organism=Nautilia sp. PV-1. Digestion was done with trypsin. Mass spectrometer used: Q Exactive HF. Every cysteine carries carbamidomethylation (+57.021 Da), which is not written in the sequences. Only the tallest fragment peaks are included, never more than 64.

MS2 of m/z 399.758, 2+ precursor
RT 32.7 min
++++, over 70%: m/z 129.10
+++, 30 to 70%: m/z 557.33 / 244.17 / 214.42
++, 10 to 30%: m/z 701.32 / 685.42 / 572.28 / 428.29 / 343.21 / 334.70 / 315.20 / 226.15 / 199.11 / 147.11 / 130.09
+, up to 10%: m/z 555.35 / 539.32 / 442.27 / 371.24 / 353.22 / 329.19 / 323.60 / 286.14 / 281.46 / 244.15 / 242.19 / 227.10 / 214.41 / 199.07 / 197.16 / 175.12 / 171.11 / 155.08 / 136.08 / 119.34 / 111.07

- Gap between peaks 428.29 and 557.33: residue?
  Peak-to-peak difference 129.04; matches glutamate (E), residue mass 129.04.

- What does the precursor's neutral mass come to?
  Neutral mass: 797.501 Da; formula: (m/z − 1.00728) × 2.

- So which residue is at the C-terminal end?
  K = lysine.

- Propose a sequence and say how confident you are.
  LKELAPK [99%]

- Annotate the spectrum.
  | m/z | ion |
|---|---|
| 129.10 | y1-H2O |
| 244.17 | y2 |
| 557.33 | y5 |
| 685.42 | y6 |
| 343.21 | y6++ |
| 147.11 | y1 |
| 315.20 | y3 |
| 226.15 | y2-H2O |
| 334.70 | y6-NH3++ |
| 428.29 | y4 |
| 130.09 | y1-NH3 |
| 242.19 | b2 |
| 442.27 | int. KELA |
| 539.32 | y5-H2O |
| 555.35 | b5 |
| 353.22 | b3-H2O |

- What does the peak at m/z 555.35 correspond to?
  Peak m/z 555.35 -> b5: the first 5 residues (LKELA), charge 1+.

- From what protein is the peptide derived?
  Membrane protein insertase YidC (yidC, B9L9D7, Nautilia profundicola), residues 356 to 362.

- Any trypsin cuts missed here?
  Uncut after K2; total 1.